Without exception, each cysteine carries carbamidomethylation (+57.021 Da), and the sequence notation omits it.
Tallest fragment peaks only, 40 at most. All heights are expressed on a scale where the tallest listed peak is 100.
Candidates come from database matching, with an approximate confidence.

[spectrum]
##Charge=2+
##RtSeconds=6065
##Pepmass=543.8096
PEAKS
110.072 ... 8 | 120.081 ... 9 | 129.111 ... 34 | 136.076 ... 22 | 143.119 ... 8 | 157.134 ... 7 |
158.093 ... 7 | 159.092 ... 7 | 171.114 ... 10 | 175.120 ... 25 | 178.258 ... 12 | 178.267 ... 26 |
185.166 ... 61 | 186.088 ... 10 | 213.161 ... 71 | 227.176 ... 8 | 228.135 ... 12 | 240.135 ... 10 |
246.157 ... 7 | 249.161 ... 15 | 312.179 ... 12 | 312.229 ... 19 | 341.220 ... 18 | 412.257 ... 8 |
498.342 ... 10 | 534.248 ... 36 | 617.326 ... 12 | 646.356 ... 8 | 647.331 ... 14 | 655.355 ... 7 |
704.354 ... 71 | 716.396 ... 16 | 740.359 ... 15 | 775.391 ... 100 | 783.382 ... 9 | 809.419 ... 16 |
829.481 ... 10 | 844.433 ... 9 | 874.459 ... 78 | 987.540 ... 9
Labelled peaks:
y1	175.120
y5	534.248
y6	647.331
y7	704.354
y8	775.391
y9	874.459
y10	987.540
b2	213.161
b3	312.229
y1-NH3	158.093
a2	185.166
int(VA-CO)	143.119
int(VA)	171.114
int(VAG)	228.135
int(LVAG)	341.220
Matches:
* VLVAGLGNMGR (confidence 99%)
Modified residues: none
Molecular formula: C46H83N15O13S
Monoisotopic mass: 1085.6015 Da
Intensity explained: 64%
Bond coverage: 7 of 10
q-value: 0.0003
Precursor neutral mass: 1085.605 Da

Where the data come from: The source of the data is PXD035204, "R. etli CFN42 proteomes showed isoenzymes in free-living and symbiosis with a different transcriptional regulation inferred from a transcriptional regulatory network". Material from Rhizobium etli CFN 42 was analysed. Experimental condition: strain: CFN42; material: bacteroids from root nodules; setting: symbiosis with Phaseolus vulgaris; time: 18 days post-inoculation. Proteolytic enzyme: trypsin. The instrument was LTQ, and the fragmentation method was HCD.